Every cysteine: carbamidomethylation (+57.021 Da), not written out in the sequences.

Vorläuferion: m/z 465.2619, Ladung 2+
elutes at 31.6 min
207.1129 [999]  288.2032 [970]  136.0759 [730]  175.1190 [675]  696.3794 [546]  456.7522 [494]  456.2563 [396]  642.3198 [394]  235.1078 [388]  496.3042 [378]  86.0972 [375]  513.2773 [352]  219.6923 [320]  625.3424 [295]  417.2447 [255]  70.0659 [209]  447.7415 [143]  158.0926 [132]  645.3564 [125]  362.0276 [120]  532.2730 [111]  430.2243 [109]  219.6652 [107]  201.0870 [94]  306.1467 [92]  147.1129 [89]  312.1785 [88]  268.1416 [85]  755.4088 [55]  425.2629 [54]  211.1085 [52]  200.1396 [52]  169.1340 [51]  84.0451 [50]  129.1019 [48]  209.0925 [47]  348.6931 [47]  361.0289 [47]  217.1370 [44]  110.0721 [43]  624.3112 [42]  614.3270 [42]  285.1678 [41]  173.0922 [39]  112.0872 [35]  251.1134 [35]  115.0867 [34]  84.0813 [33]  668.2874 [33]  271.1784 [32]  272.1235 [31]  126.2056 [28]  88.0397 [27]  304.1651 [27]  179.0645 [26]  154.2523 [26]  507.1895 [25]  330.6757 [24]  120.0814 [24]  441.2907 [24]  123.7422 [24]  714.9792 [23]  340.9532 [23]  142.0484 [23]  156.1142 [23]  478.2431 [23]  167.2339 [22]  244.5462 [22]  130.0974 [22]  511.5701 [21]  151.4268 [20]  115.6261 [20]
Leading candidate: QRLDEIR
Confidence: firm, 99%
Modifications: none | Monoisotopic mass: 928.5090 Da | Explained intensity: 44% | Cleavages seen: 5 of 6 | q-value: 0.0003 | Order taken from the database: Q1-R2
Fragment matches:
- immonium E-H2O, 84.05
- immonium L/I, 86.10
- immonium D, 88.04
- immonium R-NH3, 112.09
- y1-NH3, 158.09
- y1, 175.12
- b2-NH3, 268.14
- y2-NH3, 271.18
- b2, 285.17
- y2, 288.20
- y3, 417.24
- precursor-H2O++, 456.26
- precursor-NH3++, 456.75
- b4, 513.28
- y4, 532.27
- a5, 614.33
- b5-H2O, 624.31
- b5, 642.32
- y5, 645.36
- b6, 755.41

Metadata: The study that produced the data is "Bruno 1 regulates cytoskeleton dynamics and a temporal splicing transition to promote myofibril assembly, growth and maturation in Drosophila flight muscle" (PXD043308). The biological material was derived from Drosophila melanogaster. Dissected flight muscle (30 flies per sample) processed with iST kit (trypsin); peptides separated on 25 cm C18 nanoLC column, 100 min gradient; Q Exactive HF, data-dependent top-10 acquisition, label-free. Sample details: material: flight muscle. Cleaved with trypsin. Acquisition details: instrument Q Exactive HF, fragmentation HCD.